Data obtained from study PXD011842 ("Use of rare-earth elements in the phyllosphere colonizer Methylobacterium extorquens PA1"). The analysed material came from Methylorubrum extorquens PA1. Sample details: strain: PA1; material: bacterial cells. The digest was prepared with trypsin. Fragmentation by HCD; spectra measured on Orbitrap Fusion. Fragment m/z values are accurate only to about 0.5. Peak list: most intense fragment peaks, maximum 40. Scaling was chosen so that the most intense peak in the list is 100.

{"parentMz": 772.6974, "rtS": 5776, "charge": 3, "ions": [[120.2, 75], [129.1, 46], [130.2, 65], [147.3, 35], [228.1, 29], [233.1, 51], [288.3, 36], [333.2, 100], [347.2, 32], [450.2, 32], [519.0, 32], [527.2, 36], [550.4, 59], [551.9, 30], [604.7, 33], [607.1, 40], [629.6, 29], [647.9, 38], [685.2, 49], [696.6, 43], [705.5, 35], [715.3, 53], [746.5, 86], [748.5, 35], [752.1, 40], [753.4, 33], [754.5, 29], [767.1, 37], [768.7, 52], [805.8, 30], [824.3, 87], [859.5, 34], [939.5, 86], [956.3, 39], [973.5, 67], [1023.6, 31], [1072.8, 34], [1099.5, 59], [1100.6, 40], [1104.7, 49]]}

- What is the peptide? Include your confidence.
  FLGGSGQVIGGMIC(+57.02)DAGTFDWK
Match confidence: 99%

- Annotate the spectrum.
  m/z 120.2: immonium F
m/z 129.1: y1-18
m/z 147.3: y1
m/z 233.1: a2
m/z 333.2: y2
m/z 696.6: y5
m/z 746.5: b8
m/z 753.4: y6
m/z 767.1: p-18^3+
m/z 824.3: y7
m/z 859.5: b9
m/z 939.5: y8
m/z 973.5: b11
m/z 1099.5: y9
m/z 1100.6: y9 iso1
m/z 1104.7: b12

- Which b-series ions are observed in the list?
  b8, b9, b11 and b12.

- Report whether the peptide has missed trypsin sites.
  No missed cleavages.

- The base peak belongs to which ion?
  That's y2 at m/z 333.2, in other words the last 2 residues (WK), charge 1+.

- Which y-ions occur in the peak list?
  y1, y2, y5, y6, y7, y8 and y9.